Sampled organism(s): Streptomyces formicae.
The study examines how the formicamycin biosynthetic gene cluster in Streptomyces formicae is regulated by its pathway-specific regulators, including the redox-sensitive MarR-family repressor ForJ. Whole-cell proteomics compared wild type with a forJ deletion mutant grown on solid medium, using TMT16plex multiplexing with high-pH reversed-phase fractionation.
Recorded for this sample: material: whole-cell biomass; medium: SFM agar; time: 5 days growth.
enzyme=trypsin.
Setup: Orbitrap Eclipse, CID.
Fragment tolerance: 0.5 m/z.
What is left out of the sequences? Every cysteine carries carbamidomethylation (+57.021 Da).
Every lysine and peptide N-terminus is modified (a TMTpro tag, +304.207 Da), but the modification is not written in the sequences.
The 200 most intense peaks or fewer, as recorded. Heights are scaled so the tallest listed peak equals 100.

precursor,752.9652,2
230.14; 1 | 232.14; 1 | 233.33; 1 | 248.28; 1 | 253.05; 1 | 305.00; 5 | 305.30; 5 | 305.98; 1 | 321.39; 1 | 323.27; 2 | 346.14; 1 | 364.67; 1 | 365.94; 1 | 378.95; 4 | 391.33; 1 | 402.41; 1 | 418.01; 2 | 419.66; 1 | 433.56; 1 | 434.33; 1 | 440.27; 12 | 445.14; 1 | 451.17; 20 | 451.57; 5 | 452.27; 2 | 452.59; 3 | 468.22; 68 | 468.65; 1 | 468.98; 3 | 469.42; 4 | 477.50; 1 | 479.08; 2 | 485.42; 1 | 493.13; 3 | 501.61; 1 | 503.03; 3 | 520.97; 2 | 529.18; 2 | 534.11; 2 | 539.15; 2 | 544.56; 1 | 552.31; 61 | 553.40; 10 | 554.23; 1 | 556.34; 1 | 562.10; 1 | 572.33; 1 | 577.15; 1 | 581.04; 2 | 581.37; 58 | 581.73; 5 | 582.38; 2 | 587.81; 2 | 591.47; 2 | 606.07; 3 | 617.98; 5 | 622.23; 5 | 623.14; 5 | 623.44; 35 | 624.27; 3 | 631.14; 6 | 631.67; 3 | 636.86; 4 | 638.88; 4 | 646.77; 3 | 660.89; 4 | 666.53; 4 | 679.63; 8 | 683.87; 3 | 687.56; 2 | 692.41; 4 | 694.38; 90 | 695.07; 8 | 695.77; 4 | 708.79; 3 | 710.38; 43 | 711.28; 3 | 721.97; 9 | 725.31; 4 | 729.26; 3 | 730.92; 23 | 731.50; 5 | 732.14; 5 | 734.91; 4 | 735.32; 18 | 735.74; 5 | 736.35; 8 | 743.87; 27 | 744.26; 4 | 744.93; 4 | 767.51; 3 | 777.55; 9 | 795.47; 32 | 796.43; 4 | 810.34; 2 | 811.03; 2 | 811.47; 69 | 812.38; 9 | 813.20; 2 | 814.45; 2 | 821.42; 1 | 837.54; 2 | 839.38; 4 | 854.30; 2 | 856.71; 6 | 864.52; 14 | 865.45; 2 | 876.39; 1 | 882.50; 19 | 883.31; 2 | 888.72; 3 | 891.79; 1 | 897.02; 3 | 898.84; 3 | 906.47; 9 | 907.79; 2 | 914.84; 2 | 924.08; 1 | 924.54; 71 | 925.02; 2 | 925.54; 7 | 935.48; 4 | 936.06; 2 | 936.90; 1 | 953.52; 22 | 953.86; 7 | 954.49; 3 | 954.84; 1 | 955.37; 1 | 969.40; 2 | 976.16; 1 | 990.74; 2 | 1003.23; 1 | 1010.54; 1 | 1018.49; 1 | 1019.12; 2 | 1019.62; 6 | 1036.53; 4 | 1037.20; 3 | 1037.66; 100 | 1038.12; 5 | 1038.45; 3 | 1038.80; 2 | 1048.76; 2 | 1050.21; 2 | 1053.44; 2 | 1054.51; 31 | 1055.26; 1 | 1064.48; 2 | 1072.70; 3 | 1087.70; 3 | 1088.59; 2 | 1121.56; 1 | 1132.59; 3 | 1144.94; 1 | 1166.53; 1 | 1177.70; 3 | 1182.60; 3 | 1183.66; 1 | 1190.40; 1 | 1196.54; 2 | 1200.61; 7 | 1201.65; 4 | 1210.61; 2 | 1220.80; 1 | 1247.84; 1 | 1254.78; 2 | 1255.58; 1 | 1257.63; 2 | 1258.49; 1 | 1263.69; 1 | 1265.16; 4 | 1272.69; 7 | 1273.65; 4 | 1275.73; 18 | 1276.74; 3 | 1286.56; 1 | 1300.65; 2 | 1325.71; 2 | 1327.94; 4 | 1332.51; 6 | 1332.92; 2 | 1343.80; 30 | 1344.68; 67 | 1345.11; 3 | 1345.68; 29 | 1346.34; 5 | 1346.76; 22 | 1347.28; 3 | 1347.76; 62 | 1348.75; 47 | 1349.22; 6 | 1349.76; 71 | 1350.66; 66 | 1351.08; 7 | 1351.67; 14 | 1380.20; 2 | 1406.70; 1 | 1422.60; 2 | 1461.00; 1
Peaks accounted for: a_1+ (440.27), y_1+ (451.17), b_1+ (468.22), y_2+ (552.31), b_2+ (581.37), y_3+ (623.44), y_3+ iso1 (624.27), y_4-H2O+ (692.41), b_3+ (694.38), y_4+ (710.38), y_4+ iso1 (711.28), precursor-H2O++ (743.87), a_4+ (767.51), b_4-H2O+ (777.55), b_4+ (795.47), b_4+ iso1 (796.43), y_5+ (811.47), y_5+ iso1 (812.38), b_5-H2O+ (864.52), b_5-H2O+ iso1 (865.45), b_5+ (882.50), b_5+ iso1 (883.31), y_6-H2O+ (906.47), y_6+ (924.54), b_6-H2O+ (935.48), b_6+ (953.52), y_7-H2O+ (1019.62), b_7-H2O+ (1036.53), y_7+ (1037.66), b_7+ (1054.51)
Sequence: YILTSATK
Confidence: 99%
Modifications: only the fixed ones
Molecular formula: C57[13C]14H119N11[15N]4O19
Monoisotopic mass: 1503.9158 Da
Mass error: +0.0 ppm
Order not fixed by the main ion series: none